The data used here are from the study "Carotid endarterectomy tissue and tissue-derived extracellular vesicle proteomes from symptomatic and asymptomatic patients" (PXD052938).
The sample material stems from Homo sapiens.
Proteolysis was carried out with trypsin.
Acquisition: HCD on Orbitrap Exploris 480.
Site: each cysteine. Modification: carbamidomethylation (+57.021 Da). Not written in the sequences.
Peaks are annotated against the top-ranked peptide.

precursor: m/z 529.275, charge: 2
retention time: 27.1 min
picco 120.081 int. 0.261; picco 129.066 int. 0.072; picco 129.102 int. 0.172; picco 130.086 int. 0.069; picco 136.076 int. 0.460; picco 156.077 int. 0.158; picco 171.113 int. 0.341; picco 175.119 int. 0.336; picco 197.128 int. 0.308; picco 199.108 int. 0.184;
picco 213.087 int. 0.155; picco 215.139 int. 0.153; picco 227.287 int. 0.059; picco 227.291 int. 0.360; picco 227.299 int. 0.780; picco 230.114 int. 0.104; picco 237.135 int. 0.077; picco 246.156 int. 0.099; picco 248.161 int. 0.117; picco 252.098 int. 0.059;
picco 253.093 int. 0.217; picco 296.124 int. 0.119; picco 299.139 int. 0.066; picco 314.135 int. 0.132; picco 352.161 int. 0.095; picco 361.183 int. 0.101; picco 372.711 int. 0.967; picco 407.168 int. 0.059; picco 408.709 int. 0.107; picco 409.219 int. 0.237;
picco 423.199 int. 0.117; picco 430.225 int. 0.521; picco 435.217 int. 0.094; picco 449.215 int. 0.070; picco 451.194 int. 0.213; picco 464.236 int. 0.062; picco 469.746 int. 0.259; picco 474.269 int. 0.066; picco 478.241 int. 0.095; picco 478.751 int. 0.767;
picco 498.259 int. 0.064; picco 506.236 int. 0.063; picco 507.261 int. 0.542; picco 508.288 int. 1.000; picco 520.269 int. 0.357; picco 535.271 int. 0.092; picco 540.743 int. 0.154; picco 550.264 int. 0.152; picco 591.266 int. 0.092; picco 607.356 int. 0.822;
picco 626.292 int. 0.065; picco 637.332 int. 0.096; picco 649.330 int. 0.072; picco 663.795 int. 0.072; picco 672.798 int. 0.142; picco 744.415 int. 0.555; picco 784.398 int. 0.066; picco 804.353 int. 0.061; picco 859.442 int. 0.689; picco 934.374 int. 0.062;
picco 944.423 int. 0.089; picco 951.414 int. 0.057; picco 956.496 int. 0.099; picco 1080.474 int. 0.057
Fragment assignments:
- 175.119: y1+ +R
- 246.156: y2+ +A
- 409.219: y3+ +Y
- 508.288: y4+ +V
- 607.356: y5+ +V
- 744.415: y6+ +H
- 372.711: y6++
- 859.442: y7+ +D
- 430.225: y7++
- 956.496: y8+ +P
- 478.751: y8++
- 199.108: b2+ +TP
- 314.135: b3+ +D
- 451.194: b4+ +H
- 550.264: b5+ +V
- 649.330: b6+ +V
- 469.746: y8-H2O++
- 296.124: b3-H2O+
- 171.113: a2+
- 423.199: a4+
- 520.269: precursor-H2O++
- 213.087: PD internal
- 237.135: HV internal
- 253.093: DH internal
- 352.161: DHV internal
- 449.215: PDHV internal
- 136.076: immonium Y
Peptide: TPDHVVYAR
Probability: 99%
PTMs: none
Formula: C47H72N14O14
Monoisotopic mass: 1056.5352 Da
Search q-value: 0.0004
From protein: Caveolae-associated protein 1 (CAVIN1, Q6NZI2)
Neutral mass: 1056.535 Da